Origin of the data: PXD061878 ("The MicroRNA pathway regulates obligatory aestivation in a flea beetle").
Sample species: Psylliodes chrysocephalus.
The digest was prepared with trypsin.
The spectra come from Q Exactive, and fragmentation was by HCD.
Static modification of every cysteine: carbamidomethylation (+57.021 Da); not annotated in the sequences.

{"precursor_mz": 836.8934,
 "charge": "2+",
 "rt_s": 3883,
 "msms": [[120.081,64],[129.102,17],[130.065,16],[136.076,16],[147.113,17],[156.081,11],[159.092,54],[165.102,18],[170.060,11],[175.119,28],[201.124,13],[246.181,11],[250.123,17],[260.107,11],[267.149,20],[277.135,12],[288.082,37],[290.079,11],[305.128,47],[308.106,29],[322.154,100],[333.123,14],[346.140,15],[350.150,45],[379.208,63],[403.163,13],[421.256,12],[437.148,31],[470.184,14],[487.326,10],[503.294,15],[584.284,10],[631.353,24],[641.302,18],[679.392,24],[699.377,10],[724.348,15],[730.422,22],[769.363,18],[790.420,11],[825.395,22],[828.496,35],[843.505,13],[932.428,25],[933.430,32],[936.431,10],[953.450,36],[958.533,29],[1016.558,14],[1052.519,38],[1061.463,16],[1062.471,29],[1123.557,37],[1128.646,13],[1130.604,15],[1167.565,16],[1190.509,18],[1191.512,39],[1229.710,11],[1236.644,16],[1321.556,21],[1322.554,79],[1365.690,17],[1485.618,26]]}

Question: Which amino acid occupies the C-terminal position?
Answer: Arginine, written R.

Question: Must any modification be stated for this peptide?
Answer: No, nothing to report.

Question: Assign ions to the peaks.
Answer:
Imm-F: 120.08
y1: 175.12
b2: 308.11
int. CEL: 403.16
y3: 421.26
b3: 437.15
y6: 724.35
y7: 825.40
b8-NH3: 932.43
y8-NH3: 936.43
y8: 953.45
y9: 1052.52
y10: 1123.56
y11: 1236.64
y12: 1365.69

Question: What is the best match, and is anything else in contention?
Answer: FCELAVQTGMDVFR
Est. probability: 0.99

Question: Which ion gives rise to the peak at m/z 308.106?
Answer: The annotation at m/z 308.106 is b2, which stands for the first 2 residues (FC), charge 1+.